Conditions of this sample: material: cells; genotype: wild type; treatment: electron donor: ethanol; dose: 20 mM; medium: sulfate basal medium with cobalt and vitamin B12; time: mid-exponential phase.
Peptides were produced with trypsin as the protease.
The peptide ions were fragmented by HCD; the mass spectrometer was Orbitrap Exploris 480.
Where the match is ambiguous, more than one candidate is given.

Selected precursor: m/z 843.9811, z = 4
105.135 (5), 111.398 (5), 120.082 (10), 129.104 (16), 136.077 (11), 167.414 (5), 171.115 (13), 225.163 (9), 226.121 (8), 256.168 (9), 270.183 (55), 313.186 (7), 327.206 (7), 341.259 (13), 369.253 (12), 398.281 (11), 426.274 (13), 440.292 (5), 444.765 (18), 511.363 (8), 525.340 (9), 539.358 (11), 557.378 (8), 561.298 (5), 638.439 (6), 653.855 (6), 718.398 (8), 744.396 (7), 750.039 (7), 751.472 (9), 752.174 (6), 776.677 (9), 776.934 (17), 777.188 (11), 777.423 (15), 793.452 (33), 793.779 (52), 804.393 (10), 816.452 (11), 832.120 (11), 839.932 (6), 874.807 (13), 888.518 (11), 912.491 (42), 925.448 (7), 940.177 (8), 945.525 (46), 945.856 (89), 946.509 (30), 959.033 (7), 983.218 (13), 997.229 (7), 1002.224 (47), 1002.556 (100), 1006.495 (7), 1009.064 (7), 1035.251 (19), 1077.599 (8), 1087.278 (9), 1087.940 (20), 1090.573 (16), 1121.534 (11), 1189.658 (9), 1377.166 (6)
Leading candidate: IGVVGIVIEDPKHVSDKVNAVISDHGHIVLGR 0.90
Elemental formula: C150H250N44O44; Precursor error: +8.2 ppm; Explained intensity: 64%; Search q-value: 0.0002; Residues the ladder does not order: I8-D10, P11-K12, H13-V14, S15-V18, N19-I22, S23-D24, G26-H27, I28-R32
Fragment matches:
* 171.115 = b2+
* 256.168 = GVV internal
* 270.183 = b3+
* 341.259 = a4+
* 369.253 = b4+
* 398.281 = a5+
* 426.274 = b5+
* 444.765 = y8++
* 511.363 = a6+
* 539.358 = b6+
* 557.378 = y5+
* 638.439 = b7+
* 718.398 = y20+++
* 744.396 = y14++
* 751.472 = y7+
* 793.452 = y22+++
* 874.807 = b25+++
* 888.518 = y8+
* 912.491 = y25+++
* 945.525 = y26+++
* 945.856 = y26+++ isotope
* 959.033 = y18++
* 983.218 = y27+++
* 1002.224 = y28+++
* 1002.556 = y28+++ isotope
* 1035.251 = y29+++
* 1087.278 = y31+++
* 1090.573 = y10+
* 1189.658 = y22++